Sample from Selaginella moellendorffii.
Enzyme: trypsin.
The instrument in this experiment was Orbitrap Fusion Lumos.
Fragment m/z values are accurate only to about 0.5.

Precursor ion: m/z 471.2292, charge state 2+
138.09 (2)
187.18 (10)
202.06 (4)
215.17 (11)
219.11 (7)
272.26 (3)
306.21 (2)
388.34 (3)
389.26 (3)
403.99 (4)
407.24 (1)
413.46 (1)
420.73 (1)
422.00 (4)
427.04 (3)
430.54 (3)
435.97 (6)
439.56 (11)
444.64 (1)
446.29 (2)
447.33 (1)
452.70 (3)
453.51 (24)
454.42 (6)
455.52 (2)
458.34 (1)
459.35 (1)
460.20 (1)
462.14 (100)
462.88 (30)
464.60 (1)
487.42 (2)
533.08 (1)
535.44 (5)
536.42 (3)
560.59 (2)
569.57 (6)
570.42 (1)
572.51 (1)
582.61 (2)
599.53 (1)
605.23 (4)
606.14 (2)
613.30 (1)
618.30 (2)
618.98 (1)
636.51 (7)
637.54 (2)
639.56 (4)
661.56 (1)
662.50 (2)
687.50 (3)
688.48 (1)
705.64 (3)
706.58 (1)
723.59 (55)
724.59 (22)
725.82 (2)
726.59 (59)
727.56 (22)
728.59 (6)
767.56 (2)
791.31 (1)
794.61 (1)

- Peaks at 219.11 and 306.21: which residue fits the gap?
  Between the peaks lies a gap of 87.10, matching serine (S), for which the residue mass is 87.03.

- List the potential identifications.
  - AM(+15.99)STFNVR - 0.99

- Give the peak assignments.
  219.11: b2 | 306.21: b3 | 388.34: y3 | 389.26: b4-18 | 435.97: y7(2+) | 462.14: precursor-18(2+) | 535.44: y4 | 636.51: y5 | 637.54: y5 M+1 | 705.64: y6-18 | 706.58: y6-18 M+1 | 723.59: y6 | 724.59: y6 M+1

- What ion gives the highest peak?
  The ion precursor-18(2+) gives the peak at m/z 462.14; it corresponds to the whole peptide after loss of water.